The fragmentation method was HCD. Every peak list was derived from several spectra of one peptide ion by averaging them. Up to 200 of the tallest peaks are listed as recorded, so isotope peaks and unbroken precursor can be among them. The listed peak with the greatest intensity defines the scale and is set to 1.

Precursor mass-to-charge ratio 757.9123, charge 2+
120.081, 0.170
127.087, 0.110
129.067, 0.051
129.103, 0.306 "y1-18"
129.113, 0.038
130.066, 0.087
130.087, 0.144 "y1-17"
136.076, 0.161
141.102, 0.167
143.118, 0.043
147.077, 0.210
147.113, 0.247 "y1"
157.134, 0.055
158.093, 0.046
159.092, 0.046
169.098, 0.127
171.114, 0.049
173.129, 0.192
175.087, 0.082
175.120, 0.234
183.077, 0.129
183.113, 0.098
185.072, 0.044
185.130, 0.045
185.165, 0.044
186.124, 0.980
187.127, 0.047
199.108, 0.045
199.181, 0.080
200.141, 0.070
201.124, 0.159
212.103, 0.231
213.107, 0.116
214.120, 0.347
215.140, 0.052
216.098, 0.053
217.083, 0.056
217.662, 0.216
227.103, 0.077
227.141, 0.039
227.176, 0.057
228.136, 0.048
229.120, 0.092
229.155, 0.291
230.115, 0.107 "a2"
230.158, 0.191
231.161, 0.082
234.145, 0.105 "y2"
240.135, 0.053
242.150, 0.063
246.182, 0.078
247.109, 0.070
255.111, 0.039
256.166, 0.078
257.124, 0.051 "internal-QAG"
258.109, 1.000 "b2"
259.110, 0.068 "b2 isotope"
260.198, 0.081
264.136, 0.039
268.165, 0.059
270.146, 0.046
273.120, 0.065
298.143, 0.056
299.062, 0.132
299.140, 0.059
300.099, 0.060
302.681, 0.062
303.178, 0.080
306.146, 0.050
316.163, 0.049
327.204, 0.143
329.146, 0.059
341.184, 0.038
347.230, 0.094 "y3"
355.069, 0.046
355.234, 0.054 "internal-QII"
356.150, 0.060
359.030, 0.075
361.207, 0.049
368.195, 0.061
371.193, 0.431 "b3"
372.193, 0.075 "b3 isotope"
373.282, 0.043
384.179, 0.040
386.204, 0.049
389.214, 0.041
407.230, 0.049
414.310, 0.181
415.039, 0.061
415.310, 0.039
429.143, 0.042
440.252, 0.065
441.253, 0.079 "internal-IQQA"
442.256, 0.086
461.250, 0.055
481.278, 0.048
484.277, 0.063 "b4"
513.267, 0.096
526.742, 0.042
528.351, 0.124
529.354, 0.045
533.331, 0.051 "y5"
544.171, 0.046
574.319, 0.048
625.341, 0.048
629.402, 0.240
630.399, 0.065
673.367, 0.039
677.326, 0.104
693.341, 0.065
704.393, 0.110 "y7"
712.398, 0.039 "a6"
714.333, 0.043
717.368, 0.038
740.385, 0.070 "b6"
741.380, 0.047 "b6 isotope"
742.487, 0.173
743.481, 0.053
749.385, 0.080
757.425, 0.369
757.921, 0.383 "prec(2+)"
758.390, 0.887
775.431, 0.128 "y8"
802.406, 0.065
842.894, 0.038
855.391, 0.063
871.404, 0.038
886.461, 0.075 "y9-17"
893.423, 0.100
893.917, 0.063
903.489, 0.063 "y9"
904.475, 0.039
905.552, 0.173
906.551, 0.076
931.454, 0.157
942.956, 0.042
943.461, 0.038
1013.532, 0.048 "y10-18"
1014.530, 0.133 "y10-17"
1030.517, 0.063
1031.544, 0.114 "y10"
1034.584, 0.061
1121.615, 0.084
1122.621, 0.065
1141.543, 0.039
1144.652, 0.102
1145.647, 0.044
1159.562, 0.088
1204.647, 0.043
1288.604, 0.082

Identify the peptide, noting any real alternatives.
* [+58.0055]-AQIIQQAGNSVLSK (0.99)

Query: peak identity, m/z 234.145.
That peak, m/z 234.145, is y2: the last 2 residues (SK), charge 1+.

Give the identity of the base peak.
Assignment for m/z 258.109: b2, i.e. the first 2 residues (AQ), charge 1+.